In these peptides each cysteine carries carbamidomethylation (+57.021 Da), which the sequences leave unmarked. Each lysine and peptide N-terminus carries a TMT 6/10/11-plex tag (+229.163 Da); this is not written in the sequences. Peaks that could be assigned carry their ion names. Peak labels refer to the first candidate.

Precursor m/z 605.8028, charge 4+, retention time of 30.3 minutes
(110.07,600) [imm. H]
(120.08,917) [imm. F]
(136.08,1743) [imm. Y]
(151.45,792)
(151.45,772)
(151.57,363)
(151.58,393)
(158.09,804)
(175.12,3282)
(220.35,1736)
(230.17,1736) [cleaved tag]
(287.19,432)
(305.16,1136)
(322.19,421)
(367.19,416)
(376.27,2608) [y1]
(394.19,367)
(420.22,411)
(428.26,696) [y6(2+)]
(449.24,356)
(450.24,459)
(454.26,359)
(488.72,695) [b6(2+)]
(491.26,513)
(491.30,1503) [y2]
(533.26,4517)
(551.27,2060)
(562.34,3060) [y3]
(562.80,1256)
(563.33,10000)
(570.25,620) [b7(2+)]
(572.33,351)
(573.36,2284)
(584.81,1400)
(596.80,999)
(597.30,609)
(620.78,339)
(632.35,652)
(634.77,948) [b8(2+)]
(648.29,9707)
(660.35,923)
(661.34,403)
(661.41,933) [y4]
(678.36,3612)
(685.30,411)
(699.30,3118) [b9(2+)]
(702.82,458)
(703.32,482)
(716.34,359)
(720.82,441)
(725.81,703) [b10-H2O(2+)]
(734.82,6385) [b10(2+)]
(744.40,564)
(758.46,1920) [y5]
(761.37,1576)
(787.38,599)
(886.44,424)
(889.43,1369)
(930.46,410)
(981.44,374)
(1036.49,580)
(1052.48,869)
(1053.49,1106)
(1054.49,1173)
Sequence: AM[+15.9949]EFDHYEEAPPPVADK
Estimated probability: 0.99
Competing matches: none found
Modified residues: oxidation on M2
Mass error: +2.0 ppm
Matched intensity: 31%
Backbone bonds with an ion: 11 of 16
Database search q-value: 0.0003
Source protein: Elongation factor G (fusA, A0A6P1ZPD8)
Residues: 660-676
Protein's organism: Oceanidesulfovibrio marinus
Stretches of unproven order: A1-H6

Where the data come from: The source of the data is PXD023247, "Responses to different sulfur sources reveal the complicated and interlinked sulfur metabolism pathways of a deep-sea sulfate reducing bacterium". The origin of the sample is Oceanidesulfovibrio marinus. Experimental condition: run type: fraction series; strain: CS1; material: cells. The peptides result from digestion with trypsin. Measured on Q Exactive Plus (HCD).